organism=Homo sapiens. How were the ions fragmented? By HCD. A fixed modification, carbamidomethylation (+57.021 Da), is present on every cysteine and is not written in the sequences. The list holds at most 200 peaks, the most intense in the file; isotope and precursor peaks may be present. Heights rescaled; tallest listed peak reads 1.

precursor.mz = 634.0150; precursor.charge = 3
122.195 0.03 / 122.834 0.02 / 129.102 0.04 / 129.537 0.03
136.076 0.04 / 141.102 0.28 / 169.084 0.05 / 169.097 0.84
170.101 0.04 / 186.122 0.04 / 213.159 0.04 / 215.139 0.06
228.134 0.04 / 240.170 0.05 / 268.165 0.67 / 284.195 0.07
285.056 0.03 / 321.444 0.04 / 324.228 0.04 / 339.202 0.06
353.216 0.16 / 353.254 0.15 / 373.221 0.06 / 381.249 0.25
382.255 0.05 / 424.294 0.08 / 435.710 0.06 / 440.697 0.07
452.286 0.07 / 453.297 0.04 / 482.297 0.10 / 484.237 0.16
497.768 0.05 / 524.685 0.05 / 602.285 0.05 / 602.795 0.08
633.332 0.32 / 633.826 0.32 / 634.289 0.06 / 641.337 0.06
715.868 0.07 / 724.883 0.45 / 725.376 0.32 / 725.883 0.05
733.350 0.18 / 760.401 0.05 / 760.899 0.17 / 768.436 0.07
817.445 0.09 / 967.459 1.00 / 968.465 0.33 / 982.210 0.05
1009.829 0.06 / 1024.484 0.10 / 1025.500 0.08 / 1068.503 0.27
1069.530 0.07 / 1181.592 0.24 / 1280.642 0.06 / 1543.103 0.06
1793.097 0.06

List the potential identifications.
1. PAVLAPAVLTPHSGSETPR (99%)

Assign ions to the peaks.
ion	m/z
a2	141.102
b2	169.097
b2 13C	170.101
int. VL	213.159
int. LT	215.139
a3	240.170
b3	268.165
int. AVL	284.195
int. APAV	339.202
int. LAPA	353.216
a4	353.254
y3	373.221
b4	381.249
b4 13C	382.255
a5	424.294
y8++	435.710
b5	452.286
int. PAVLT	482.297
y9++	484.237
y14-H2O++	715.868
y14++	724.883
y7	733.350
y15++	760.401
y9	967.459
y9 13C	968.465
y10	1068.503
y11	1181.592
y12	1280.642